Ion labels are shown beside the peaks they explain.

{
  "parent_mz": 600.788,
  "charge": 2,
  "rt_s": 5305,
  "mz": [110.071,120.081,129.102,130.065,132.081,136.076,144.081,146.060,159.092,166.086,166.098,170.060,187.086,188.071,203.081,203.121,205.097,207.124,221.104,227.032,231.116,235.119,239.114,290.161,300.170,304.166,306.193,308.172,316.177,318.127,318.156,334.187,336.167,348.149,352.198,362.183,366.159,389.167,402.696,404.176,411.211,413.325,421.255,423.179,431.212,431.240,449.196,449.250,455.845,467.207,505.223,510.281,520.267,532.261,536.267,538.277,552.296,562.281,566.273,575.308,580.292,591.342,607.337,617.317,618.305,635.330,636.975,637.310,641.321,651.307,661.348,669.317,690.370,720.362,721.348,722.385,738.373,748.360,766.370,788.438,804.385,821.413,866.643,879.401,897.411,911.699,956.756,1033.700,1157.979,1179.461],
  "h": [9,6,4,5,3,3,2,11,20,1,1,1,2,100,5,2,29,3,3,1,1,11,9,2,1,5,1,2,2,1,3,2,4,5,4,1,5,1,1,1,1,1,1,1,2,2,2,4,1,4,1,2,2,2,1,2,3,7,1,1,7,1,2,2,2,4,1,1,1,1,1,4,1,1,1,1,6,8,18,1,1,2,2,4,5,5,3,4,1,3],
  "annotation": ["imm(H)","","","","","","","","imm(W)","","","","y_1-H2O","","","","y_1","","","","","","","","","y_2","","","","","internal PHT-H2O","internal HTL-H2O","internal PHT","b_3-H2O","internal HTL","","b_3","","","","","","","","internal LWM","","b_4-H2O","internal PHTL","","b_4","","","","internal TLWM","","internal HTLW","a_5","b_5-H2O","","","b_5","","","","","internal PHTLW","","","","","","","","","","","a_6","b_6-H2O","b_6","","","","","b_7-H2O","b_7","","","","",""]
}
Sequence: MPHTLWMVW (almost certain)
Intensity explained: 40% | Bonds covered: 6 of 8 | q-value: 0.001 | Protein's organism: Homo sapiens | Neutral mass: 1199.561 Da

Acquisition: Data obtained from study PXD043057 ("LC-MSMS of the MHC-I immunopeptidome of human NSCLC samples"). Taxonomy: Homo sapiens. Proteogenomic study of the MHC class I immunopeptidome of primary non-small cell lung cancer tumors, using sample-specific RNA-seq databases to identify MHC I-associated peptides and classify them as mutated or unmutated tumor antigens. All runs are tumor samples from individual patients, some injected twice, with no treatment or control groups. Sample conditions: material: lung tumor tissue; clinical group: non-small cell lung carcinoma; extract: MHC class I immunoprecipitation (W6/32), eluted peptides. No protease step here; the peptides were measured undigested. The instrument was orbitrap.